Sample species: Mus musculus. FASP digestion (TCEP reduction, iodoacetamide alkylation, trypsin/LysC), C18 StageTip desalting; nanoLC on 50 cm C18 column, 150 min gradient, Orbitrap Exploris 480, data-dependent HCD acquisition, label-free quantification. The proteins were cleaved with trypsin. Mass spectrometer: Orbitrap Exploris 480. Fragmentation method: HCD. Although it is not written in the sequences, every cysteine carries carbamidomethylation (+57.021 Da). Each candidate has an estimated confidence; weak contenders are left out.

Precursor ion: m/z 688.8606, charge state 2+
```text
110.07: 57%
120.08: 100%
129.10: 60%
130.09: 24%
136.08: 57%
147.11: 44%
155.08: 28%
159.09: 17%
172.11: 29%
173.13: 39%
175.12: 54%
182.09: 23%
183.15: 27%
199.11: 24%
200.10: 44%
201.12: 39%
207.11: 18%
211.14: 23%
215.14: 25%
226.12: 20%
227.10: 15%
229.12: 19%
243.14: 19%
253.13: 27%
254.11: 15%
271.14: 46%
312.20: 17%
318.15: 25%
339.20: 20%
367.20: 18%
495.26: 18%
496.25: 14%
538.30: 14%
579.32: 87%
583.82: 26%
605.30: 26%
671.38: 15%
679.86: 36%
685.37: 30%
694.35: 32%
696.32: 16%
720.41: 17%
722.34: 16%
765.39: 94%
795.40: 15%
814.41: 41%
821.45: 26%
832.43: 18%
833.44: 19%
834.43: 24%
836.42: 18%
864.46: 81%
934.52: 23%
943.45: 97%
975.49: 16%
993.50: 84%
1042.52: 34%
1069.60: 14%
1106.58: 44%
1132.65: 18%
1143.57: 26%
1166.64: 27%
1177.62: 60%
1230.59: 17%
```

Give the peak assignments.
120.08 imm. F
765.39 y(7)
579.32 y(5)
993.50 y(9)
864.46 y(8)
1177.62 y(11)
175.12 y(1)
271.14 b(3)
200.10 b(2)
1106.58 y(10)
173.13 int IS-CO
201.12 int IS
679.86 parent-H2O^2
694.35 y(6)
172.11 a(2)
253.13 b(3)-H2O
215.14 int LQ(deam)-CO
182.09 b(2)-H2O
243.14 int LQ(deam)
229.12 int Q(deam)V
495.26 b(5)-H2O
367.20 b(4)-NH3
975.49 y(9)-H2O
254.11 b(3)-NH3

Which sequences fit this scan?
QAALQ(deam)VADGFISR 99%

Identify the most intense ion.
m/z 120.08 = imm. F; the immonium ion of phenylalanine.

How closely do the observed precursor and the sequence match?
The calculated m/z equals 688.8621; accordingly, the error equals -2.1 ppm.